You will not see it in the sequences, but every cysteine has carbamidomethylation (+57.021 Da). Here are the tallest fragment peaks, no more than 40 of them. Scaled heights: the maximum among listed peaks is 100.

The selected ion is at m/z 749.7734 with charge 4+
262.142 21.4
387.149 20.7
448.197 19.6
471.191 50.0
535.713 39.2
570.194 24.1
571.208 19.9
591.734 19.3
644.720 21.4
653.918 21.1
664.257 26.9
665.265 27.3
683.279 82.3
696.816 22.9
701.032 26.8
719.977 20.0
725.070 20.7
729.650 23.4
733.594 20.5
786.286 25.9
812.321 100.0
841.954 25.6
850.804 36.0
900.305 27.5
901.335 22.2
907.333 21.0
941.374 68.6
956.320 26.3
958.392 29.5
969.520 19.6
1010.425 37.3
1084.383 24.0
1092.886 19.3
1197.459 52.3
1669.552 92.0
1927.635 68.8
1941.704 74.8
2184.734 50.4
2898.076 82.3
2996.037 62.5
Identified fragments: y2 (262.142), y14 (1669.552), y16 (1927.635), y18 (2184.734), y18^2 (1092.886), b5 (570.194), b6 (683.279), b7 (812.321), b8 (941.374), b8^2 (471.191), b11^2 (664.257), y10-H3PO4 (1084.383), y14-H3PO4^2 (786.286), y15-H3PO4^2 (850.804), b6-H2O (665.265), parent (2996.037), internal-EEQ (387.149)
Ranked matches:
  MHDGELEEQEEDDEKS[Phospho]DS[Phospho]EGGDLDK: probable, 90%
Monoisotopic mass: 2995.0475 Da; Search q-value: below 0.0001; Source protein: Midasin (MDN1, Q9NU22); Residues: 4737-4761; Taxon: Homo sapiens; Neutral mass: 2995.064 Da; Order taken from the database: M1-E5, D12-L23, D24-K25

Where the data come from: Taxon: Homo sapiens. Sample details: strain: HEK293T; material: cell lysate; extract: TiO2 phosphopeptide enrichment; genotype: GFP only (control). For digestion, trypsin was used.